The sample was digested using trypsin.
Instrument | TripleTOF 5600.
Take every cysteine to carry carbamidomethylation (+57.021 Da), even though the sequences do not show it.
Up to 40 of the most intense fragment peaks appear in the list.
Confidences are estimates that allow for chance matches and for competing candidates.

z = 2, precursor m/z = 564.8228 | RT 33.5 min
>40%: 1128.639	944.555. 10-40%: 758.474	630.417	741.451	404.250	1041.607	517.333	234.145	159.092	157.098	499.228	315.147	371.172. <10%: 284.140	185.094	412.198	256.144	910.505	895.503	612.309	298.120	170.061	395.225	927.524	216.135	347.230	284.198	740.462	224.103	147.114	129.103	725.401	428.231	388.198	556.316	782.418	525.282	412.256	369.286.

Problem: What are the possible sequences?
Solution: SPWQLLGISK
Assignment confidence: very high

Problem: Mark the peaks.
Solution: 129.10 y1-H2O, 147.11 y1, 157.10 a2, 159.09 Imm-W, 185.09 b2, 216.14 y2-H2O, 234.15 y2, 256.14 internal PW-CO, 284.14 internal PW, 284.20 internal LLG, 315.15 internal WQ, 347.23 y3, 371.17 b3, 404.25 y4, 412.20 internal PWQ, 412.26 internal QLLG, 428.23 internal WQL, 499.23 b4, 517.33 y5, 525.28 internal PWQL, 556.32 prec-NH3^2+, 612.31 b5, 630.42 y6, 725.40 b6, 740.46 y7-H2O, 741.45 y7-NH3, 758.47 y7, 782.42 b7, 895.50 b8, 927.52 y8-NH3, 944.56 y8, 1041.61 y9, 1128.64 prec